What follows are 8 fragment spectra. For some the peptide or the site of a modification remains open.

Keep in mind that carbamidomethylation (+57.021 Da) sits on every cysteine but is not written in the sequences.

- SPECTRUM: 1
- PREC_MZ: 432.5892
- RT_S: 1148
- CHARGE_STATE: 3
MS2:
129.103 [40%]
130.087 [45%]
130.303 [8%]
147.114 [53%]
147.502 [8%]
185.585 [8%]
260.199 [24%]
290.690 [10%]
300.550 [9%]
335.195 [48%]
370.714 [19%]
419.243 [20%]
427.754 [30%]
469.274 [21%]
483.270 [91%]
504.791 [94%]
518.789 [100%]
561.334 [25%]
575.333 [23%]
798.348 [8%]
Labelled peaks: y1-H2O at 129.103 | y1-NH3 at 130.087 | y1 at 147.114 | y2 at 260.199 | b5^2 at 335.195 | b6^2 at 370.714 | b7^2 at 419.243 | b8^2 at 483.270 | y9-H2O^2 at 504.791 | b9^2 at 518.789 | y10-H2O^2 at 561.334 | b10^2 at 575.333
Peptide: RLRQDAPQALK, probability 95%
Calculated mass: 1294.7470 Da | Precursor error: -0.9 ppm

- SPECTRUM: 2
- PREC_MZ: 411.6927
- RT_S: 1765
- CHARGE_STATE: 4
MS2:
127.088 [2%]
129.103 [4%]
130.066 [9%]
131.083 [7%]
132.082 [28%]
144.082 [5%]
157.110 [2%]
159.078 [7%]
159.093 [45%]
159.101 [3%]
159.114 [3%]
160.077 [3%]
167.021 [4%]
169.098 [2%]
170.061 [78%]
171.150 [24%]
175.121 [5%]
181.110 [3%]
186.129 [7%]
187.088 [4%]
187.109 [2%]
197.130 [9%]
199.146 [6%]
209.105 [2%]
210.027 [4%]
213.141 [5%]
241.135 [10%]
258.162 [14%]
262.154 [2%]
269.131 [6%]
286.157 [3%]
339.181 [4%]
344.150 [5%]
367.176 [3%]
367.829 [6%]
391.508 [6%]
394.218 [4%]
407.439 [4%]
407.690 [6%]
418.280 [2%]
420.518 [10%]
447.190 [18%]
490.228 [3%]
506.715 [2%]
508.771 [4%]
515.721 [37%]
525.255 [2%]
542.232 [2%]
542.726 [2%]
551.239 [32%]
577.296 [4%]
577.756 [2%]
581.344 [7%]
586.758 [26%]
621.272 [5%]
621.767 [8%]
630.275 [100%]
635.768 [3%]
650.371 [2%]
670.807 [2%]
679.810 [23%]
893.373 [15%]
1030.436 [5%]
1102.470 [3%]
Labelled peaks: no ion series assigned
Peptide: not identified

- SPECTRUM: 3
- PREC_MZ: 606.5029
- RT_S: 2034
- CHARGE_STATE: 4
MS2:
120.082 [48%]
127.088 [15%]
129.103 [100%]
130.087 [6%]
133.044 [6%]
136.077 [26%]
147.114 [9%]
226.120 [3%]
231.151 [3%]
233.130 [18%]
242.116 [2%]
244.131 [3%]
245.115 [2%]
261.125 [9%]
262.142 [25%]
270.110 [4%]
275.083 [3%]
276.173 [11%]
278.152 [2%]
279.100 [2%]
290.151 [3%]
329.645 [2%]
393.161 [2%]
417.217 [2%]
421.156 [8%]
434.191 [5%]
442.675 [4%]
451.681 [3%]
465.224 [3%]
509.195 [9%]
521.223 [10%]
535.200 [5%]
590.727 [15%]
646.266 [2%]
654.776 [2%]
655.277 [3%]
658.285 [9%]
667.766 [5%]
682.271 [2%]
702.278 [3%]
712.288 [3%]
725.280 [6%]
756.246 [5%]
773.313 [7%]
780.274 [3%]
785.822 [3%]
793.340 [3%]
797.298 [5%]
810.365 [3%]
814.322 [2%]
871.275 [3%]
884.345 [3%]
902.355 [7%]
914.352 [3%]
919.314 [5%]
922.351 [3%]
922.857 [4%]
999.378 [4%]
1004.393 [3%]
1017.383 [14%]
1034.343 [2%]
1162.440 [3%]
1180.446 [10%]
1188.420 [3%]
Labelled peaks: no ion series assigned
Peptide: no peptide assigned

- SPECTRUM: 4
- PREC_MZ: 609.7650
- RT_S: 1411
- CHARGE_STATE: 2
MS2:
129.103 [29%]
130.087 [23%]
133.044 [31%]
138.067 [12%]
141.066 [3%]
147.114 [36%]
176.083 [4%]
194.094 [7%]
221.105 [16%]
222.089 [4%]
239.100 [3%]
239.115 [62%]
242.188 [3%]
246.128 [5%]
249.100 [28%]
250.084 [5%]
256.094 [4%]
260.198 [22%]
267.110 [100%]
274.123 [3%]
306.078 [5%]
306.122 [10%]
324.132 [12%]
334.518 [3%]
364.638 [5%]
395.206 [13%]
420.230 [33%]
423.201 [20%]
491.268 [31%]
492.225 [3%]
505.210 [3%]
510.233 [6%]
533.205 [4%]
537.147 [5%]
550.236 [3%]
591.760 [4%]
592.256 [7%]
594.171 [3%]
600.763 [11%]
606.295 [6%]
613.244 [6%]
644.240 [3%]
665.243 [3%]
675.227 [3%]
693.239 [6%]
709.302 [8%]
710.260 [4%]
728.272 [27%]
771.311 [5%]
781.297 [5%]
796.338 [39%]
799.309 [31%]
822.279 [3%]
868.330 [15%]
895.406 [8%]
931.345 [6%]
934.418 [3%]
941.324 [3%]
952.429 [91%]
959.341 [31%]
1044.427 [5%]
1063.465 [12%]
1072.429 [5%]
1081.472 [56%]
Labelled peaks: y1-H2O at 129.103 | y1-NH3 at 130.087 | imm. C(cam) at 133.044 | y1 at 147.114 | a2 at 239.115 | b2-H2O at 249.100 | b2 at 267.110 | precursor-H2O^2 at 600.763 | y8-H2O at 934.418 | y8 at 952.429 | a9 at 1044.427 | y9-H2O at 1063.465 | b9 at 1072.429 | y9 at 1081.472
Peptide: HECTVLDGCK, probability 50%; something unlisted, probability 50%

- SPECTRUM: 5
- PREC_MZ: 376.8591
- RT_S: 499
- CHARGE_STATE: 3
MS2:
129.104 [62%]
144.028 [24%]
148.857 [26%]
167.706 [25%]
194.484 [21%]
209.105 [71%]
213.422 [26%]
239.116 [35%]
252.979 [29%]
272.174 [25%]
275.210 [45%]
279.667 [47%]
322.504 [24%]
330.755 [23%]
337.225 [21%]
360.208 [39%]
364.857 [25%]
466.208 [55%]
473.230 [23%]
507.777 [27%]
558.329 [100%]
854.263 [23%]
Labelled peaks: no ion series assigned
Peptide: unidentified

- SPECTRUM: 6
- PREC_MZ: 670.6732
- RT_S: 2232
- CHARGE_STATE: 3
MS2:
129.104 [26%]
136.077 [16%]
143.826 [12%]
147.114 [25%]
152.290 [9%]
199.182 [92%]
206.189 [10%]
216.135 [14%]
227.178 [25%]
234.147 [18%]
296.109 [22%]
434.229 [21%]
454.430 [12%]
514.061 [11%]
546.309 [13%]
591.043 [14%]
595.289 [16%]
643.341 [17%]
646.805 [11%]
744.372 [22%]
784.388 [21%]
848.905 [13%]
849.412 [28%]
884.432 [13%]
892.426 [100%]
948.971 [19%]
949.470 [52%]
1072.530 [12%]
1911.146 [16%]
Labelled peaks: y1-H2O at 129.104 | imm. Y at 136.077 | y1 at 147.114 | a2 at 199.182 | y2-H2O at 216.135 | b2 at 227.178 | y2 at 234.147 | y4 at 434.229 | y15^3 at 595.289 | y13^2 at 784.388 | y14^2 at 848.905 | y15^2 at 892.426 | y16^2 at 948.971
Peptide: LLSEDDKLRLDYDEASK, probability 90%
Calculated mass: 2008.9953 Da | Precursor error: +1.2 ppm

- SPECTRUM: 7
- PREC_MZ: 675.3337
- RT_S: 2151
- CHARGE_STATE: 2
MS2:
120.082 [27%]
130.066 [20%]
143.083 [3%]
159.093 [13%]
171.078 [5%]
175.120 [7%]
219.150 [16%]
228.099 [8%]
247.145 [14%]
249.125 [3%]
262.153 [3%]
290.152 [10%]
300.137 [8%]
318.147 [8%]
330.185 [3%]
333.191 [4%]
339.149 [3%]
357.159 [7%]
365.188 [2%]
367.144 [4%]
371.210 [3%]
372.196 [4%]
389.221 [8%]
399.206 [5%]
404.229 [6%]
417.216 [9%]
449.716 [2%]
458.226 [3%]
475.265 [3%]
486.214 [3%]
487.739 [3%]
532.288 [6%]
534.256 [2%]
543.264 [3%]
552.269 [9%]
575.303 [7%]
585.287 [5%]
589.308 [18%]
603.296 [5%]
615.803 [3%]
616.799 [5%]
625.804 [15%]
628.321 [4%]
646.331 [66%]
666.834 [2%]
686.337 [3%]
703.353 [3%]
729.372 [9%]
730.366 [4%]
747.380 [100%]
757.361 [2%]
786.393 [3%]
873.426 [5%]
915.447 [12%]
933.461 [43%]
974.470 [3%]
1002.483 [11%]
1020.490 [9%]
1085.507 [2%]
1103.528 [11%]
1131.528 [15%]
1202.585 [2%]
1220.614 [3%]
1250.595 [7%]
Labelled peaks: no ion series assigned
Peptide: unassigned

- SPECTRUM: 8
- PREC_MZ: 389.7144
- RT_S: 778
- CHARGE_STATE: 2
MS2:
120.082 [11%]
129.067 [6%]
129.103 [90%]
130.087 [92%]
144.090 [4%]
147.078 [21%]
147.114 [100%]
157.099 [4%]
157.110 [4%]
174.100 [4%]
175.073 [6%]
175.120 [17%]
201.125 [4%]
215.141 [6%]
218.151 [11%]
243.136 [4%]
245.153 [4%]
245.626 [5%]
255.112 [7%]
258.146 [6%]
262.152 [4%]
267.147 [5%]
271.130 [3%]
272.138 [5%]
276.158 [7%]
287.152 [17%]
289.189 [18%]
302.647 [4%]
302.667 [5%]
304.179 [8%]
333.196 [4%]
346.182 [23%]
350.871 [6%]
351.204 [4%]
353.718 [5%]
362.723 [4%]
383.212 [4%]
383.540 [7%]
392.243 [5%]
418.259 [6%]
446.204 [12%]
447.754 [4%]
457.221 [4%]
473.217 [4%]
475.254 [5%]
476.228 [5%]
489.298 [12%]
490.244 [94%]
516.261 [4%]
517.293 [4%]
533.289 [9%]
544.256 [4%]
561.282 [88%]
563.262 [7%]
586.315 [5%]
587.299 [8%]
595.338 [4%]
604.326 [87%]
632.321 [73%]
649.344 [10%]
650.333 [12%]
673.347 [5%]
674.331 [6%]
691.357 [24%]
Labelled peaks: imm. F at 120.082 | y1-H2O at 129.103 | y1-NH3 at 130.087 | y1 at 147.114 | y2-NH3 at 201.125 | y2 at 218.151 | b4^2 at 245.626 | b5-H2O^2 at 272.138 | b2-NH3 at 287.152 | y3 at 289.189 | b2 at 304.179 | b4-NH3 at 473.217 | y5 at 475.254 | b4 at 490.244 | a5 at 533.289 | b5-NH3 at 544.256 | b5 at 561.282 | a6 at 604.326 | b6 at 632.321
Peptide: FRADAAK, probability 50%; something unlisted, probability 50%

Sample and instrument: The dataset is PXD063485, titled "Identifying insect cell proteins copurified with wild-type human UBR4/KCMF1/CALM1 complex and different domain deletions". The biological source of the sample is Trichoplusia ni. Sample conditions: strain: High Five cells; material: purified recombinant human UBR4/KCMF1/CALM1 complex with copurified insect proteins; extract: HisTrap affinity and size-exclusion purification. The peptides come from proteins digested with trypsin. Acquired on Orbitrap Exploris 480 with HCD.